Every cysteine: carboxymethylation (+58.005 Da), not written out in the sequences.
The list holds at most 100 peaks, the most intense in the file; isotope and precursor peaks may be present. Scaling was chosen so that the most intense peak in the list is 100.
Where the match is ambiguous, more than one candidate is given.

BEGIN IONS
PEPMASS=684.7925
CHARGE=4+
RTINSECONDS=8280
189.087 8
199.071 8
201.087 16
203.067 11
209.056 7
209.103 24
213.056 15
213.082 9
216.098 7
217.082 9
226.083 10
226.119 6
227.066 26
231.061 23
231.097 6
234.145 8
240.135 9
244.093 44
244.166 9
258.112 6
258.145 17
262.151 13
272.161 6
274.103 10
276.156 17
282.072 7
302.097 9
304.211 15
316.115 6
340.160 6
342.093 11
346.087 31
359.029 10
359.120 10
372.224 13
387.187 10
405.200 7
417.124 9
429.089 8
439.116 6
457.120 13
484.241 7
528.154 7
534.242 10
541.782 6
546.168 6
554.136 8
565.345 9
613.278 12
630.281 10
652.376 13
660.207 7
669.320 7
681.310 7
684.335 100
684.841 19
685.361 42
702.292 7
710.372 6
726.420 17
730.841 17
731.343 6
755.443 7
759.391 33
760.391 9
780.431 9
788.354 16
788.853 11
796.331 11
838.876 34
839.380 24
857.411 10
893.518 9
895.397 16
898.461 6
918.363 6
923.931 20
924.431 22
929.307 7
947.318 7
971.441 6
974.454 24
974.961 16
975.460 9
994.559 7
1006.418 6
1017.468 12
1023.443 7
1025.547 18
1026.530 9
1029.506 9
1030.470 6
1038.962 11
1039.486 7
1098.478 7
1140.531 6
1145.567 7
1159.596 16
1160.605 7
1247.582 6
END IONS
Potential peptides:
  DQDDDAETGLTDGEEKEEPKEEEK	0.99
Mods: none
Error: -0.3 ppm
Bonds covered: 15 of 23
Protein match: Synaptotagmin (SYT1, A0A8J8YQP4)
Residues: 177-200
Neutral mass: 2735.141 Da
Order not shown by the fragments: D1-Q2, D4-A6, G13-E15, P19-K20, E23-K24
Fragment assignments: 216.098 is a2, 226.083 is b2-H2O, 227.066 is b2-NH3, 244.093 is b2, 258.145 is y2-H2O, 272.161 is int(TGL), 274.103 is int(TDG), 276.156 is y2, 302.097 is int(DDA), 316.115 is int(DAE), 342.093 is b3-NH3, 346.087 is int(DDD), 359.120 is b3, 387.187 is y3-H2O, 405.200 is y3, 417.124 is int(DDDA), 457.120 is b4-NH3, 484.241 is int(KEEP), 534.242 is y4, 613.278 is int(PKEEE), 660.207 is b6, 730.841 is y12²⁺, 731.343 is y12²⁺ isotope, 759.391 is y6, 760.391 is y6 isotope, 788.354 is y13²⁺, 788.853 is y13²⁺ isotope, 838.876 is y14²⁺, 839.380 is y14²⁺ isotope, 923.931 is y16²⁺, 924.431 is y16²⁺ isotope, 929.307 is b9-H2O, 947.318 is b9, 974.454 is y17²⁺, 974.961 is y17²⁺ isotope, 975.460 is y17²⁺ 2nd isotope, 1017.468 is y8, 1038.962 is y18²⁺, 1145.567 is y9

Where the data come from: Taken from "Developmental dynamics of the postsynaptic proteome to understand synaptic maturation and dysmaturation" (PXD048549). Species listed for the study: Callithrix jacchus and Mus musculus. Experimental condition: health: normal; time: adult; extract: postsynaptic density fraction. Proteolysis was carried out with trypsin. These are HCD spectra acquired on Q Exactive HF-X.